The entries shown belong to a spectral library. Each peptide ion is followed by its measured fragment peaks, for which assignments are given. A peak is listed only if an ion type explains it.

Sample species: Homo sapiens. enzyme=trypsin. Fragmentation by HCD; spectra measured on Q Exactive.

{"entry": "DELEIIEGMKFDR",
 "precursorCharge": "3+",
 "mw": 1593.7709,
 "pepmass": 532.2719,
 "peaks": {"120.082": [56, "immonium F"], "175.122": [33, "y1"], "217.085": [100, "a2"], "245.080": [84, "b2"], "356.224": [21, "int LEI"], "432.711": [12, "y7-H2O++"], "433.201": [9, "y7-NH3++"], "437.221": [16, "y3"], "441.720": [15, "y7++"], "498.255": [47, "y8++"], "554.800": [33, "y9++"], "565.316": [11, "y4"], "610.312": [26, "y10-H2O++"], "619.324": [33, "y10++"], "675.863": [23, "y11++"], "753.377": [56, "y6"], "882.424": [68, "y7"], "995.519": [43, "y8"]}}
P(correct): 0.99

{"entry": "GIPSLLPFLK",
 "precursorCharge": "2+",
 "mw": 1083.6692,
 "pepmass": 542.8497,
 "peaks": {"84.082": [8, "immonium K-NH3"], "86.097": [65, "immonium L/I"], "120.082": [16, "immonium F"], "129.103": [14, "y1-H2O"], "130.088": [7, "y1-NH3"], "143.119": [64, "a2"], "147.115": [23, "y1"], "157.099": [18, "int PS-CO"], "171.116": [14, "b2"], "185.094": [35, "int PS"], "201.127": [4, "int SL"], "245.133": [8, "int PF"], "260.200": [11, "y2"], "280.171": [10, "int IPS-H2O"], "298.180": [19, "int IPS"], "358.218": [9, "int LPF"], "407.264": [3, "y3"], "411.265": [12, "int IPSL"], "457.794": [100, "y8++"], "504.324": [59, "y4"], "617.405": [20, "y5"], "655.392": [8, "int PSLLPF"], "730.492": [26, "y6"], "799.513": [3, "y7-H2O"], "817.527": [62, "y7"], "914.575": [23, "y8"]}}
P(correct): 0.99

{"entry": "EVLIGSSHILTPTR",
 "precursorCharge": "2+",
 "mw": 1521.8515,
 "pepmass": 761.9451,
 "peaks": {"110.073": [17, "immonium H"], "175.121": [100, "y1"], "201.126": [61, "a2"], "229.121": [56, "b2"], "342.207": [42, "b3"], "373.227": [22, "y3"], "474.271": [25, "y4"], "534.803": [16, "y10++"], "587.360": [25, "y5"], "591.344": [25, "y11++"], "647.883": [29, "y12++"], "686.370": [18, "b7"], "700.450": [16, "y6"], "752.932": [25, "precursor-H2O++"], "837.491": [13, "y7"], "924.532": [14, "y8"], "1011.555": [18, "y9"], "1068.592": [95, "y10"], "1181.679": [37, "y11"], "1294.765": [14, "y12"]}}
P(correct): 0.99

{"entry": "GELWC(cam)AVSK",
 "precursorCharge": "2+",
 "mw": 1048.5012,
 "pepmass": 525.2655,
 "peaks": {"84.045": [15, "immonium E-H2O"], "84.082": [14, "immonium K-NH3"], "86.097": [100, "immonium L/I"], "102.057": [14, "immonium E"], "129.104": [22, "y1-H2O"], "130.087": [10, "y1-NH3"], "147.115": [22, "y1"], "159.077": [12, "a2"], "159.096": [6, "immonium W"], "187.073": [23, "b2"], "234.148": [11, "y2"], "331.150": [4, "int C(cam)AV"], "404.256": [6, "y4"], "564.290": [21, "y5"], "750.371": [19, "y6"]}}
P(correct): 0.99